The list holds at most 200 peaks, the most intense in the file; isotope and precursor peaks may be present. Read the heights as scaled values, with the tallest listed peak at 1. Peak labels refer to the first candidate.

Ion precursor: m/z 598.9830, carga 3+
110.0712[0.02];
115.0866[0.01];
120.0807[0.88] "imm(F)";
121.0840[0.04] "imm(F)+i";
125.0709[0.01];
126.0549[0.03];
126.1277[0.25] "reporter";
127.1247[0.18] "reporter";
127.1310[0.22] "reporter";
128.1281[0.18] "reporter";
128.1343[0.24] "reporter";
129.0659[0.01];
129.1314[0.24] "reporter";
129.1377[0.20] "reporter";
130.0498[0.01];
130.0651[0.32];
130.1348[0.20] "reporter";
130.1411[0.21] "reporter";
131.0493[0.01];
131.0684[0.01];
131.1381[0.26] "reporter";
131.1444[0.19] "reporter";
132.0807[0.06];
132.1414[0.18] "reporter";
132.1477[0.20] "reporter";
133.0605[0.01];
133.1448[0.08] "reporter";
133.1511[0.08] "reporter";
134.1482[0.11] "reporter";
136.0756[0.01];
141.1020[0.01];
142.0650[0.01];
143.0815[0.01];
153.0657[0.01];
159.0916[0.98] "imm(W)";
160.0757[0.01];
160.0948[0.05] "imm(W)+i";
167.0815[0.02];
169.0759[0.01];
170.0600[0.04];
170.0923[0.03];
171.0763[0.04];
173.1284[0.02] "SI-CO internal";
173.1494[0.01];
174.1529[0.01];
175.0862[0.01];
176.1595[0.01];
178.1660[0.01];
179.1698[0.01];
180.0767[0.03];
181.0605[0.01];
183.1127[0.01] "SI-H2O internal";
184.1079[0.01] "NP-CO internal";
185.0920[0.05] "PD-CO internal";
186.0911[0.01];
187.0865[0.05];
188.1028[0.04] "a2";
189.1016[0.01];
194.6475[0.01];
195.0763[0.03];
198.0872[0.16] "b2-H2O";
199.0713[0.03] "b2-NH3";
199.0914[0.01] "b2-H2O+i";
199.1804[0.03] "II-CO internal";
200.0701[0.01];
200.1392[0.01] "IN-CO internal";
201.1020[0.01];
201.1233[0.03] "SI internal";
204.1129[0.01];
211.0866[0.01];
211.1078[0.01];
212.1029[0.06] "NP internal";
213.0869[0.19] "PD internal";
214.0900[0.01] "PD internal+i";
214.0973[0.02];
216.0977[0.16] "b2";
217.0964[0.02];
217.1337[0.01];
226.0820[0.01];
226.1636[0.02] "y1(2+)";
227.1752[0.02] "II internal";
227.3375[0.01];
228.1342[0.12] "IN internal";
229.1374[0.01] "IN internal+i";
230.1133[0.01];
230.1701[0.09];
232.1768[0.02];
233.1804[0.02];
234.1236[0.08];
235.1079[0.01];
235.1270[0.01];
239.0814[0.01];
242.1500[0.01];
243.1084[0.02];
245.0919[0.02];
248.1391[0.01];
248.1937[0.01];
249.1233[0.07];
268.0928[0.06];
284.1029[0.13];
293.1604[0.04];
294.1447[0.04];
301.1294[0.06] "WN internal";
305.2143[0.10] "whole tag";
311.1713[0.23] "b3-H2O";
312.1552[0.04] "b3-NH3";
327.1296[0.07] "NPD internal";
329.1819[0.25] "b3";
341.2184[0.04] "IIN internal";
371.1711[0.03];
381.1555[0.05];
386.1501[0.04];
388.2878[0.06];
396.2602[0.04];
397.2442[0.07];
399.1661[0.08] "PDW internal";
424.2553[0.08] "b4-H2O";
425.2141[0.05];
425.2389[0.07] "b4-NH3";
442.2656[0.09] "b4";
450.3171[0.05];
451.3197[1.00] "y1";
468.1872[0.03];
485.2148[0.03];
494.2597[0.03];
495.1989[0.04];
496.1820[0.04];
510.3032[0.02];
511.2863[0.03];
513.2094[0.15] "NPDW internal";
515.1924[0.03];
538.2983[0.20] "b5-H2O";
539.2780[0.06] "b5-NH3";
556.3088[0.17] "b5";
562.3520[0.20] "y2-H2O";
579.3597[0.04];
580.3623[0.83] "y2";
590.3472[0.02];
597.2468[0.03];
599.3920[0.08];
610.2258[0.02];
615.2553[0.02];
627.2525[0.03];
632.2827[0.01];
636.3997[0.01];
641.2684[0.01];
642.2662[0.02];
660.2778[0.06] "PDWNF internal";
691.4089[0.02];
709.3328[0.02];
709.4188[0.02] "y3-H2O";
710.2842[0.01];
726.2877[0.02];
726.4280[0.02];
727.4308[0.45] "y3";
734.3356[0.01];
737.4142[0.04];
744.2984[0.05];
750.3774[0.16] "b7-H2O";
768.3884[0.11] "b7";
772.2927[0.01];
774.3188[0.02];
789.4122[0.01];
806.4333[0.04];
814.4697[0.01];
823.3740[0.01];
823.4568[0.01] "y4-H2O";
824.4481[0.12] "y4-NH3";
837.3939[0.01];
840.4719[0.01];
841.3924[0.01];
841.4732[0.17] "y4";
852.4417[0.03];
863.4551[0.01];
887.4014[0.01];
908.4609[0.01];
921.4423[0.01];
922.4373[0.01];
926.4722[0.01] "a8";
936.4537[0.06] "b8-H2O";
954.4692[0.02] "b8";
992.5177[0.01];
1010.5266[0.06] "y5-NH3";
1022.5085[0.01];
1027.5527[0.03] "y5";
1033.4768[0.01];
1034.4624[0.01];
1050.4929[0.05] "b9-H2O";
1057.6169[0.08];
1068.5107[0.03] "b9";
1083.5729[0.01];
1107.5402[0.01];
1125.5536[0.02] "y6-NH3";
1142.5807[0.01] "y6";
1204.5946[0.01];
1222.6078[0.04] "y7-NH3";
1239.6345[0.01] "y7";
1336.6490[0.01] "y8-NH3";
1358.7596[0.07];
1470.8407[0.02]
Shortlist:
#1 QSIINPDWNFEK(tmtpro), 99%
Molecular formula: C76[13C]7H124N18[15N]2O24
Precursor mass error: -0.1 ppm
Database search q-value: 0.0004
Measured neutral mass: 1793.927 Da
Stretches of unproven order: Q1-S2

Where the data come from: The biological material was derived from Rattus norvegicus. The sample: material: hippocampus; time: young adult (8 weeks old at start); tmt mix: ethanol gavage and water gavage rats; fraction: 21. Protease for the digest: trypsin. Instrument: Q Exactive HF.